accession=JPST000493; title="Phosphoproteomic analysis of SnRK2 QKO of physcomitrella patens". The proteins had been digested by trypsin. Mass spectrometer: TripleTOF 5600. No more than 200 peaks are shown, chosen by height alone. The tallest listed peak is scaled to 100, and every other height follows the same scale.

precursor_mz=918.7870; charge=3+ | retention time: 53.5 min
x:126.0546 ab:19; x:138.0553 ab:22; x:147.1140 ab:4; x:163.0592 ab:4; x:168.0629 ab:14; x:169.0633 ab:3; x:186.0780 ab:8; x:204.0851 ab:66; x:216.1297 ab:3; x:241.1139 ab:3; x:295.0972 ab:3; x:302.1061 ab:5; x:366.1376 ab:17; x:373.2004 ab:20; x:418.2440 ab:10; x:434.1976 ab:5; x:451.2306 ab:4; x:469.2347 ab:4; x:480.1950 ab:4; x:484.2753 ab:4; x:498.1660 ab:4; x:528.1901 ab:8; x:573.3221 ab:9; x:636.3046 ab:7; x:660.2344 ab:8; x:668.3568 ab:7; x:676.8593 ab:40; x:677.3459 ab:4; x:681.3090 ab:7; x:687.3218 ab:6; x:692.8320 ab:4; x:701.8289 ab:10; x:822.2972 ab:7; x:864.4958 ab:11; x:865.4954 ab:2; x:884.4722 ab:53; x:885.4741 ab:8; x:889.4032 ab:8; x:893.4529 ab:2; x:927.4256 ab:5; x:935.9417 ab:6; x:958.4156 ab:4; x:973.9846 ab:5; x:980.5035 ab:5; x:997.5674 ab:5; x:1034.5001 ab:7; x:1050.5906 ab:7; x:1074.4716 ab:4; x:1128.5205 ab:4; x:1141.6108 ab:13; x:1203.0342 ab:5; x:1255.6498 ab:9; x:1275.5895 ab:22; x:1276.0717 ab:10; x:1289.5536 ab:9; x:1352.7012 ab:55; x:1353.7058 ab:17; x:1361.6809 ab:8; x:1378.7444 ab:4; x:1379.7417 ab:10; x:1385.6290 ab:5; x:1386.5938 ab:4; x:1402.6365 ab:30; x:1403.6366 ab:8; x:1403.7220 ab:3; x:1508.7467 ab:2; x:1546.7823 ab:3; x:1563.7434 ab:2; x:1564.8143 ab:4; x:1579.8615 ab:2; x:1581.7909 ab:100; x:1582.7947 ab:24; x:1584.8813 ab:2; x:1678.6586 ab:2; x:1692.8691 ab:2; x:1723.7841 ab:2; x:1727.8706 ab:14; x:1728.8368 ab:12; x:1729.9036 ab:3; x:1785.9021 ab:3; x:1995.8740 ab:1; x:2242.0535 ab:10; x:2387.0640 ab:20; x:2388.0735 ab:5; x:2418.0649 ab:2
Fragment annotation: y1 +K = 147.1140, y5 = 573.3221, y8 +PDV = 884.4722, y9 +L = 997.5674, y11 +GS = 1141.6108, y12 +N = 1255.6498, y13 +P = 1352.7012, y13²⁺ = 676.8593, y15 +NL = 1579.8615, y20²⁺ = 1034.5001, b7 = 687.3218, b9 +SD = 889.4032, b11 +AN = 1074.4716, b13 +TN = 1289.5536, b14 +L = 1402.6365, b14²⁺ = 701.8289, b19²⁺ = 935.9417, b14-NH3 = 1385.6290, b14-H2O²⁺ = 692.8320, b19-NH3²⁺ = 927.4256, y8 iso1 = 885.4741, y13 iso1 = 1353.7058, b14 iso1 = 1403.6366
Likeliest peptide: SKADDAVSDANTNLPNGSLPDVSLPEK
ID confidence: 90%
Modified residues: none; Molecular formula: C115H188N32O46; Error: +1.3 ppm; Backbone bonds with an ion: 12 of 26; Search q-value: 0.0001; Residues whose order the peaks leave open: S1-V7, S8-D9, A10-N11, G17-S18, P20-V22, S23-E26